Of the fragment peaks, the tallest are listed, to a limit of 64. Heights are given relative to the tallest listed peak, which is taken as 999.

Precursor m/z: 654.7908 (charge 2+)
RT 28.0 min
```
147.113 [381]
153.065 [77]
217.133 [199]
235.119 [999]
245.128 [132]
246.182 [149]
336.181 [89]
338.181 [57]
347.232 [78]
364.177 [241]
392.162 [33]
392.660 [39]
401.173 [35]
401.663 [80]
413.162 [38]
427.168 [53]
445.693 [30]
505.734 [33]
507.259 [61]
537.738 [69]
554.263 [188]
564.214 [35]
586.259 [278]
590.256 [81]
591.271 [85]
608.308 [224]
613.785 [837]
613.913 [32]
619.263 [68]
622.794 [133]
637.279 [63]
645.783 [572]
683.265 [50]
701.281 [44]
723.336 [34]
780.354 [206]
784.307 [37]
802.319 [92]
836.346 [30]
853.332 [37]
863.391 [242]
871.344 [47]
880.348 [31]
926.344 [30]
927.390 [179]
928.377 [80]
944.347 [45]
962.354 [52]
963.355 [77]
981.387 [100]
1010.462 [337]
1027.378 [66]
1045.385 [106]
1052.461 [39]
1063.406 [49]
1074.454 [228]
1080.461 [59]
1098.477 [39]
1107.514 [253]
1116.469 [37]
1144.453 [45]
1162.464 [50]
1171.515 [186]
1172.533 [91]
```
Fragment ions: 235.119 = b2, 645.783 = prec-H2O^2, 147.113 = y1, 1010.462 = y9-CH4SO, 586.259 = y10^2, 1107.514 = y10-CH4SO, 863.391 = y8-CH4SO, 364.177 = b3-H2O, 1074.454 = y9, 608.308 = y5, 780.354 = y7, 217.133 = int PF-CO, 554.263 = y10-CH4SO^2, 1171.515 = y10, 927.390 = y8, 246.182 = y2, 622.794 = prec-CH4SO^2, 245.128 = int PF, 1045.385 = b9-H2O, 802.319 = b7, 401.663 = b7^2, 347.232 = y3, 537.738 = y9^2, 507.259 = y4, 962.354 = b8, 683.265 = b6-H2O, 1162.464 = b10, 1063.406 = b9, 944.347 = b8-H2O, 1144.453 = b10-H2O, 392.660 = b7-H2O^2, 784.307 = b7-H2O, 564.214 = int PFM(ox)GD, 723.336 = y6, 392.162 = int PFM(ox), 505.734 = y9-CH4SO^2
Proposed sequence: HPFM(ox)GDTC(cam)TVK
Match probability: 0.99
Mods: oxidation on M4 and carbamidomethylation on C8 | Calculated monoisotopic mass: 1307.5638 Da | Share of listed intensity explained: 72% | Bonds covered: 10 of 10 | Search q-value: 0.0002 | Species: Mus musculus | Stretches of unproven order: none

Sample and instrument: Biological source: Mus musculus. Washed mouse platelets stimulated with thrombin (0.5 U/ml, 5 min); releasate and pellet lysed in SDC, reduced, alkylated, trypsin-digested, StageTip cleanup; nanoLC C18 50 cm, 70 min gradient, Orbitrap DDA top-20 HCD. Proteins were subjected to digestion with trypsin. MS/MS on Q Exactive HF, fragmentation by HCD.